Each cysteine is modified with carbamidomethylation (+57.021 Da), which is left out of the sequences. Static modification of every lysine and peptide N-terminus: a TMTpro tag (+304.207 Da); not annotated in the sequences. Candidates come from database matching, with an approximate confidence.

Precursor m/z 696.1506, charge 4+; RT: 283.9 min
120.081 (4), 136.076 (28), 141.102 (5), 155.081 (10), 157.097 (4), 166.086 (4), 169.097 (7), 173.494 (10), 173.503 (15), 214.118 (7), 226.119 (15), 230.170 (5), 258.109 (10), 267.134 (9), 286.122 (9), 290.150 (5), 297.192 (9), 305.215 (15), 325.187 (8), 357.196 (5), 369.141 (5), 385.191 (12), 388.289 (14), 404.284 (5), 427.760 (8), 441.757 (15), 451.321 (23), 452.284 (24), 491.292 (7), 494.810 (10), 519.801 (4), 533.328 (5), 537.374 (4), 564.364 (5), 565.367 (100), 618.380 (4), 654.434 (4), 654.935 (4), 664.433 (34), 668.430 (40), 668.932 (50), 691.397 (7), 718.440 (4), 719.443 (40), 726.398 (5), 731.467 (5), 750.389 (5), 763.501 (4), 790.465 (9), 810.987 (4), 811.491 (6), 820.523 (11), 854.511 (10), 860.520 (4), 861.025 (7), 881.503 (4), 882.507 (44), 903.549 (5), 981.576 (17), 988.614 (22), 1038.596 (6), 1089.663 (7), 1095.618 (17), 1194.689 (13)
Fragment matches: 451.32 (y1); 664.43 (y3); 763.50 (y4); 820.52 (y5); 988.61 (y7); 494.81 (y7++); 1089.66 (y8); 452.28 (b1); 565.37 (b2); 719.44 (b4); 882.51 (b5); 981.58 (b6); 1038.60 (b7); 1095.62 (b8); 1194.69 (b9); 537.37 (a2); 854.51 (a5); 141.10 (internal PA-CO); 155.08 (internal PG); 157.10 (internal VG); 169.10 (internal PA); 214.12 (internal VN); 226.12 (internal PAG); 258.11 (internal QE); 325.19 (internal PAGV); 120.08 (F immonium); 136.08 (Y immonium); 305.22 (intact tag)
ID: FLPGYVGGVQEGAITPAGVVNK
Est. probability: 99%
PTMs: only the fixed ones
Elemental formula: C116[13C]14H207N27[15N]4O35
Precursor mass error: +0.4 ppm
Matched intensity: 61%
Bond coverage: 14 of 21
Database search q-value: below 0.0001
Protein: 7-dehydrocholesterol reductase (Dhcr7, O88455)
Order not shown by the fragments: P3-G4, Q10-I14, P16-A17, V20-N21

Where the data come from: Derived from Mus musculus. Digestion enzyme: trypsin. Spectra were recorded on Orbitrap Fusion using HCD fragmentation.